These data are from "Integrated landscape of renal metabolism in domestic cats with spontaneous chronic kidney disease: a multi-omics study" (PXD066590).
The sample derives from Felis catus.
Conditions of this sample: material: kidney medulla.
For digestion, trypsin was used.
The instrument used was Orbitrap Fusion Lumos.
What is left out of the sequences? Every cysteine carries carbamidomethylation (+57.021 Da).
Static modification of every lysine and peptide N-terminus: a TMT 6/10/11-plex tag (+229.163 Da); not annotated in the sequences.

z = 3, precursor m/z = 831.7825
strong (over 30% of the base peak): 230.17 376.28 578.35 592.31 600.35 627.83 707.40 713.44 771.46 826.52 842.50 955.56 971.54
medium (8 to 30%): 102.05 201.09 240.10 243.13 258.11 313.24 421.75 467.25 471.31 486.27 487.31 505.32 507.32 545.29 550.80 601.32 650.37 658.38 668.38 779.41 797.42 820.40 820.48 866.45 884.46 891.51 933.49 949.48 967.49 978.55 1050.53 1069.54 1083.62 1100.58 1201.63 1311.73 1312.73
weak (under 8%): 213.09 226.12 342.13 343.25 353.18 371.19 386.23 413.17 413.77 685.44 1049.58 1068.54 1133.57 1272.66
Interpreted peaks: y1 +K at 376.28, y2 +M at 507.32, y3 +A at 578.35, y4 +E at 707.40, y5 +I at 820.48, y6 +A at 891.51, y7 +S at 978.55, y8 +A at 1049.58, b2 +EW at 545.29, b3 +L at 658.38, b4 +L at 771.46, b5 +A at 842.50, b6 +E at 971.54, b7 +E at 1100.58, b8 +T at 1201.63, b9 +A at 1272.66, imm(E) at 102.05, tag ion at 230.17
Call: EWLLAEETAATASAIEAMK (99%)
Elemental formula: C105[13C]8H183N23[15N]2O35S; Explained intensity: 40%; Cleavages seen: 16 of 18; Species: Felis catus; Measured neutral mass: 2492.326 Da